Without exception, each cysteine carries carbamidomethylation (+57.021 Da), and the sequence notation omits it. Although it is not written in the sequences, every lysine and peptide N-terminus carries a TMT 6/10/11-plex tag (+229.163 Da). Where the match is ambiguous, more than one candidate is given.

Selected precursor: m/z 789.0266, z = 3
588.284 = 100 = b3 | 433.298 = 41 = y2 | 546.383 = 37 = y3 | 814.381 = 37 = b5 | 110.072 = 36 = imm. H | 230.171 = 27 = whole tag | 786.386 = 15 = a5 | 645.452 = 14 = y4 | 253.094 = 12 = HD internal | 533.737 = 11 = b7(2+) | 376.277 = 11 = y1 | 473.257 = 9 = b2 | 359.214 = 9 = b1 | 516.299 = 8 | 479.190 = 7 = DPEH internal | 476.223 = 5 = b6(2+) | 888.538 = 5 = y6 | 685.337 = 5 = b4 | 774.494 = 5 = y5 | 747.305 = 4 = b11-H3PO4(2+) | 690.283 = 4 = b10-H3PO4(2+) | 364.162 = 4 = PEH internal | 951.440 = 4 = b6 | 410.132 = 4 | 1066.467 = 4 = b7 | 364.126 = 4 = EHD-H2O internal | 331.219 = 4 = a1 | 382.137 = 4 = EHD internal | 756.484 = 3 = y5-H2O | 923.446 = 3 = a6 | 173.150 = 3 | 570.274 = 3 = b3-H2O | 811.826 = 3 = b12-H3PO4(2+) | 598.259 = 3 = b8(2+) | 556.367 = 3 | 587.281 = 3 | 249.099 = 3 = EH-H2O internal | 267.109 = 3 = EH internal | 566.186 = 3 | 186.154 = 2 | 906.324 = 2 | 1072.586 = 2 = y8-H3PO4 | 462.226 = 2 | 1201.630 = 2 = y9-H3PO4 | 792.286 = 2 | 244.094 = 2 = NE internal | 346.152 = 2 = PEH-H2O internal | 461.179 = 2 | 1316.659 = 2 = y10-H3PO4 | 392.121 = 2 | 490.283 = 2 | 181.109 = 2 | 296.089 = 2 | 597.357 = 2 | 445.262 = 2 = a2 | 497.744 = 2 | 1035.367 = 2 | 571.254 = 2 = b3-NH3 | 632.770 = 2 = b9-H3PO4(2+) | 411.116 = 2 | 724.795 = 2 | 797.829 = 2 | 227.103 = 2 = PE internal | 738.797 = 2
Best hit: ENDPEHDES(ph)DNEVLGK, probability 0.99
Mods: phosphorylation on S9
From protein: Oxysterol-binding protein-related protein 8 (Osbpl8, B9EJ86)
Species: Mus musculus
Neutral mass: 2364.058 Da
Residues whose order the peaks leave open: S9-D10

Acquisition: The material is from Mus musculus. Sample conditions: strain: C57BL/6J; material: pancreatic islets.